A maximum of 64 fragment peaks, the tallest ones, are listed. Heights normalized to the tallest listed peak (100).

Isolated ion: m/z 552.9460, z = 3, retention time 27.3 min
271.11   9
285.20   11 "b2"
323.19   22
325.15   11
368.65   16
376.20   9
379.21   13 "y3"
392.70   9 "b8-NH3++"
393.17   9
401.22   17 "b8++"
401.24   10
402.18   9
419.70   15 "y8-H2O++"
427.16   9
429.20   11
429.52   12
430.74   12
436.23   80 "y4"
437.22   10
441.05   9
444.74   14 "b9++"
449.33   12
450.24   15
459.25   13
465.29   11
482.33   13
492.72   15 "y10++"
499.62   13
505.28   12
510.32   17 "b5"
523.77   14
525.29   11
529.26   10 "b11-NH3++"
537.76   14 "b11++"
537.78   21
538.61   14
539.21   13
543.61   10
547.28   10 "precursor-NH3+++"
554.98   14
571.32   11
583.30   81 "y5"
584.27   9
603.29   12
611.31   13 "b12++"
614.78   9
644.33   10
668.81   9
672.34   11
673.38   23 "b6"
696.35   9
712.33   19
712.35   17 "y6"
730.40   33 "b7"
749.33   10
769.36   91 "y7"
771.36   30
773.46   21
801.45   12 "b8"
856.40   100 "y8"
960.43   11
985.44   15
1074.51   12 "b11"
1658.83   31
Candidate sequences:
1) KRPGAYGASGEFGFGR - 99%
Molecular formula: C74H109N23O21
Precursor mass error: -0.4 ppm
Explained intensity: 52%
Bonds covered: 10 of 15
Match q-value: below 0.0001
From protein: Probable peptidoglycan glycosyltransferase FtsW (ftsW, B8H092)
Location: 372-387
Precursor neutral mass: 1655.816 Da
Stretches of unproven order: K1-R2, P3-A5, F14-R16

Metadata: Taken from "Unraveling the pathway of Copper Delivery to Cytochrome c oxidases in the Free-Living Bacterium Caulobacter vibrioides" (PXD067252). Taxon: Caulobacter vibrioides NA1000. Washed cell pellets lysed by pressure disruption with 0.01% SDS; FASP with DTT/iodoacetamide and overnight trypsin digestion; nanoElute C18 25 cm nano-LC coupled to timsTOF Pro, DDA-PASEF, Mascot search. Experimental condition: strain: NA1000; material: whole cells. The proteins underwent trypsin digestion. These spectra were measured on timsTOF Pro.